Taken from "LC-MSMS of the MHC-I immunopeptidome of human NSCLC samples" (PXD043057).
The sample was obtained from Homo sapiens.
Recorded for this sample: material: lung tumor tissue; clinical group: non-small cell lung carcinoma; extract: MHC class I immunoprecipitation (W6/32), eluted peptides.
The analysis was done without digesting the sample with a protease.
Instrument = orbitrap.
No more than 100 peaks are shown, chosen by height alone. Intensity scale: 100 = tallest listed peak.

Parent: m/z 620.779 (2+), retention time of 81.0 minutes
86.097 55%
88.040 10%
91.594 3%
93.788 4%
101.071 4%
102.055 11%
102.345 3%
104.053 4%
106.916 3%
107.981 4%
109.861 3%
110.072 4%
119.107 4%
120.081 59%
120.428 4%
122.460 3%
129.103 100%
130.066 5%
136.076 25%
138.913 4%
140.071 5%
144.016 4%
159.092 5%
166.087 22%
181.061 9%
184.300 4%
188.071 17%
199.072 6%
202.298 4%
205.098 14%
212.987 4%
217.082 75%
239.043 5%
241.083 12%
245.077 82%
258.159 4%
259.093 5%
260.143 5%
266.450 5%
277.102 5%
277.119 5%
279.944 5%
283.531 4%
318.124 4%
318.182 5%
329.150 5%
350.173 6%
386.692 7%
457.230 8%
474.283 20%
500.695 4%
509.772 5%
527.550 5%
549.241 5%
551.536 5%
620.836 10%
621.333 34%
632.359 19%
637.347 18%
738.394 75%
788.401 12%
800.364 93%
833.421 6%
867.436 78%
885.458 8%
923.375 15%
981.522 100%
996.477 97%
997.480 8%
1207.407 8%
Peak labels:
86.10 Imm-L/I
88.04 a1
102.06 Imm-E
136.08 Imm-Y
159.09 Imm-W
205.10 y1
217.08 a2
241.08 int. EE-H2O
245.08 b2
259.09 int. EE
318.18 y2
474.28 y3
637.35 y4
738.39 y5
867.44 y6
923.38 b7
996.48 y7
997.48 y7 iso1
ID: DEEETYRLW
Posterior probability: 99%
Competing matches: none close
Modified residues: none; Chemical formula: C55H77N13O20; Matched intensity: 48%; Bonds covered: 7 of 8; Source protein: DNA-directed RNA polymerases I, II, and III subunit RPABC1 (POLR2E, P19388); Observed mass: 1239.543 Da; Residues whose order the peaks leave open: D1-E2